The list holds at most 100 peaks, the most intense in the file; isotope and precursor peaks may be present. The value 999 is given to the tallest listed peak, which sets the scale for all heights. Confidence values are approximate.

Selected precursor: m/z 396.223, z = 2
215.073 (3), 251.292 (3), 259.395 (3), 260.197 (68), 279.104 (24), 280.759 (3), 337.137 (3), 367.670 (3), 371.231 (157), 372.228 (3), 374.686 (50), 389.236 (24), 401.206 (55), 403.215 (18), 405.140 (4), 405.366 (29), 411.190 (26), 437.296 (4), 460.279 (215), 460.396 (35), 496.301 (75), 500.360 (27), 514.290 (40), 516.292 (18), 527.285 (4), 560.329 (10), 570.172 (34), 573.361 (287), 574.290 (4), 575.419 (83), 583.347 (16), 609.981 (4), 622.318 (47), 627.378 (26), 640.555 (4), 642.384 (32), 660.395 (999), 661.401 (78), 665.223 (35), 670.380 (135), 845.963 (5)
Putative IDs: {"MSLAELK": "high"}
Elemental formula: C34H62N8O11S | Monoisotopic mass: 790.4259 Da | Share of listed intensity explained: 71% | Bonds covered: 5 of 6 | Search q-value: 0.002 | Neutral mass: 790.431 Da
Ion assignments: 260.197 = y2, 371.231 = y3-H2O, 389.236 = y3, 401.206 = internal SLAE, 460.279 = y4, 573.361 = y5, 642.384 = y6-H2O, 660.395 = y6, 661.401 = y6 iso1

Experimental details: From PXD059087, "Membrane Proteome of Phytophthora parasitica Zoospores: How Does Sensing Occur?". Taxon: Phytophthora nicotianae. Sample conditions: material: zoospore flagella membrane fraction; time: zoospore stage; medium: V8 liquid medium, then 2% water agar for 7 days, zoospores released in water; extract: membrane-enriched (Mem-PER), SDS-PAGE gel band in-gel tryptic digest. Protease: trypsin. Run on timsTOF Pro.